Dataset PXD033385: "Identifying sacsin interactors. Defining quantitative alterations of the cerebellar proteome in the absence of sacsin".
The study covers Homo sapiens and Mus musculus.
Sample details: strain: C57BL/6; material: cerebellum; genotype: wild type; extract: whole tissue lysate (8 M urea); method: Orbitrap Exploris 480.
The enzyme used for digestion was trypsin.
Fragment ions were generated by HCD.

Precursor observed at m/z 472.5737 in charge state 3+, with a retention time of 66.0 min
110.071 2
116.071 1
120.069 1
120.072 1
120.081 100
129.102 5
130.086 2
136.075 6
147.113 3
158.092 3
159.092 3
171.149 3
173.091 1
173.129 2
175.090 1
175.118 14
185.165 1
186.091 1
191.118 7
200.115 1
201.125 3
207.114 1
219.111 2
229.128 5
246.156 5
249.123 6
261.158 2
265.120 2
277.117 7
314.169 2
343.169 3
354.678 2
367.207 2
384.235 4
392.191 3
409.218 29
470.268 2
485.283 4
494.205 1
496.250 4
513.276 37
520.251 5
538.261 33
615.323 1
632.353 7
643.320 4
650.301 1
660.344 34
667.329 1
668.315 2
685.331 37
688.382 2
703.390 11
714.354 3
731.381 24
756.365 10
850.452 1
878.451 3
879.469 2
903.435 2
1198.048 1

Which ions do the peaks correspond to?
120.081: F immonium, 136.075: Y immonium, 158.092: y1-17, 175.118: y1, 191.118: int(FA-28), 200.115: b1, 219.111: int(FA), 229.128: y2-17, 246.156: y2, 249.123: int(EF-28), 277.117: int(EF), 314.169: int(IAE), 343.169: y5^2, 367.207: b3-17, 384.235: b3, 392.191: y3-17, 409.218: y3, 485.283: a4, 496.250: b4-17, 513.276: b4, 520.251: y4-18, 538.261: y4, 632.353: a5, 643.320: b5-17, 660.344: b5, 685.331: y5, 703.390: a6, 714.354: b6-17, 731.381: b6, 756.365: y6, 850.452: a7, 878.451: b7, 903.435: y7

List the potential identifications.
(carb)-RIAEFAFEYAR [fairly confident, 90%]

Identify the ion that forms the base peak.
What appears at m/z 120.081 is F immonium, namely the immonium ion of phenylalanine.

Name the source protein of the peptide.
Isocitrate dehydrogenase [NAD] subunit alpha, mitochondrial (IDH3A, P50213, Homo sapiens), residues 178 to 188 (other genes whose proteins hold it: 1).

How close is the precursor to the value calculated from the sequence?
theoretical_mz=472.5737; error=-0.1 ppm.

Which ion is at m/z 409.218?
m/z 409.218 represents y3, namely the last 3 residues (YAR), charge 1+.